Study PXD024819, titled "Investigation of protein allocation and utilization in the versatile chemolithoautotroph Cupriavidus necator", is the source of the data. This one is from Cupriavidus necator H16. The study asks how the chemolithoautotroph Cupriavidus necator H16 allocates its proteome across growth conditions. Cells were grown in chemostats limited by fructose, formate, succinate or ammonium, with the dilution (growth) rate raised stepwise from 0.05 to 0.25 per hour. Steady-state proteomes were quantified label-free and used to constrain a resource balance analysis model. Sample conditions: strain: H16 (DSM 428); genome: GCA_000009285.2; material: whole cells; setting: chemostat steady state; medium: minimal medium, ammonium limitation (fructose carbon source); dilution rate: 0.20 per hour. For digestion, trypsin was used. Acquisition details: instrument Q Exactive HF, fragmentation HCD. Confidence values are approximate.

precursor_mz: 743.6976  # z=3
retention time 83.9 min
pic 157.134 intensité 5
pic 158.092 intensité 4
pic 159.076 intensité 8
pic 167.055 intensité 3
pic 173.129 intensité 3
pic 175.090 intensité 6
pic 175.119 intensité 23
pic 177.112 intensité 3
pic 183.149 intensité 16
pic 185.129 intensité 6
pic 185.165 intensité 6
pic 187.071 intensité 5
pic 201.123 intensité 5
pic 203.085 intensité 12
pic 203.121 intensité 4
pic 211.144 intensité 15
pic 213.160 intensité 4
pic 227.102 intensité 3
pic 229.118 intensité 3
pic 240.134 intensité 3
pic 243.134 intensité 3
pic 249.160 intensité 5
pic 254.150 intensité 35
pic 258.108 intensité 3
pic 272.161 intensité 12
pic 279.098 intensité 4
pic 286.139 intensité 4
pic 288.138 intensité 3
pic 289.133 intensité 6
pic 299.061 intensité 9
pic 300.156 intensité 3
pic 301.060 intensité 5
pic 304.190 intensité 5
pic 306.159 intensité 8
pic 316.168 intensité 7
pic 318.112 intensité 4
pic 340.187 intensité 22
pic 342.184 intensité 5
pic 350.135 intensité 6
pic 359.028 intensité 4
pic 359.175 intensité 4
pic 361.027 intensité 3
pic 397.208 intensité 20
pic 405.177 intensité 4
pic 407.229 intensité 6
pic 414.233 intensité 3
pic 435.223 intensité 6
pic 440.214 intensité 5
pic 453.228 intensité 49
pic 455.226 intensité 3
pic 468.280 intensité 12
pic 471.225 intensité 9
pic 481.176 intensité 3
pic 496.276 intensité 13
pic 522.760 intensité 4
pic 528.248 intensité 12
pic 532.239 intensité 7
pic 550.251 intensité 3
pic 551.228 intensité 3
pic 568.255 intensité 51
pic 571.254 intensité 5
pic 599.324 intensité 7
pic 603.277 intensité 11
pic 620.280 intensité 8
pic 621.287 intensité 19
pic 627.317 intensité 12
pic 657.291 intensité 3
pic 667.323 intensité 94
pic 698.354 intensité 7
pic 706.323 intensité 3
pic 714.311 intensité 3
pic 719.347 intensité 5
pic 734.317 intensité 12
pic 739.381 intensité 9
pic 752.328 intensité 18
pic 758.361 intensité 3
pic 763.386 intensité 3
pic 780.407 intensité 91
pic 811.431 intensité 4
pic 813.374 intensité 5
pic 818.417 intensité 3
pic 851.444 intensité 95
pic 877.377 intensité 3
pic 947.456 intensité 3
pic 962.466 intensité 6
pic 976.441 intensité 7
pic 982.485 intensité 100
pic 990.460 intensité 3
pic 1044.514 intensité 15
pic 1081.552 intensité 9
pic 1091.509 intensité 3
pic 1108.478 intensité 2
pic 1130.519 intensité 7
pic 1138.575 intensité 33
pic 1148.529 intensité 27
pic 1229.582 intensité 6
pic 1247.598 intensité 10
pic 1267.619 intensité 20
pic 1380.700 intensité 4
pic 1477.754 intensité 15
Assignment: ASIYN[+0.9840]AMPLEGVMALVDFMR (very strong)
Modified residues: deamidation on N5; Chemical formula: C99H157N23O29S3; Mass error: +1.3 ppm; Bond coverage: 18 of 19; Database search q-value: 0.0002; Species: Cupriavidus necator; Order not fixed by the main ion series: A1-S2
Fragment matches: 982.49 -> y8, 851.44 -> y7, 667.32 -> y5, 780.41 -> y6, 568.26 -> y4, 453.23 -> y3, 254.15 -> b3-H2O, 1138.58 -> y10, 1148.53 -> b11, 175.12 -> y1, 340.19 -> internal PLE, 1267.62 -> y11, 397.21 -> internal PLEG, 621.29 -> b6, 752.33 -> b7, 183.15 -> internal PL-CO, 211.14 -> internal PL, 1477.75 -> y13, 496.28 -> internal PLEGV, 272.16 -> b3, 627.32 -> internal PLEGVM, 203.09 -> internal AM, 734.32 -> b7-H2O, 603.28 -> b6-H2O, 1247.60 -> b12, 739.38 -> y13++, 1081.55 -> y9, 471.23 -> internal MPLE, 306.16 -> y2, 159.08 -> b2, 532.24 -> b5-H2O, 316.17 -> internal MAL, 1130.52 -> b11-H2O, 185.17 -> internal LV-CO, 435.22 -> b4, 407.23 -> a4, 175.09 -> internal AM-CO, 350.14 -> internal YN[+0.9840]A, 962.47 -> b9, 185.13 -> internal AL, 1229.58 -> b12-H2O, 289.13 -> y2-NH3, 342.18 -> internal MPL, 187.07 -> internal N[+0.9840]A, 201.12 -> internal SI, 157.13 -> internal AL-CO, 318.11 -> internal N[+0.9840]AM, 213.16 -> internal LV, 1380.70 -> y12, 158.09 -> y1-NH3, 359.18 -> internal GVMA, 286.14 -> internal EGV, 279.10 -> internal YN[+0.9840], 300.16 -> internal LEG, 173.13 -> internal SI-CO, 551.23 -> y4-NH3, 288.14 -> internal GVM, 550.25 -> b5, 481.18 -> internal YN[+0.9840]AM, 243.13 -> internal LE, 763.39 -> y6-NH3, 1091.51 -> b10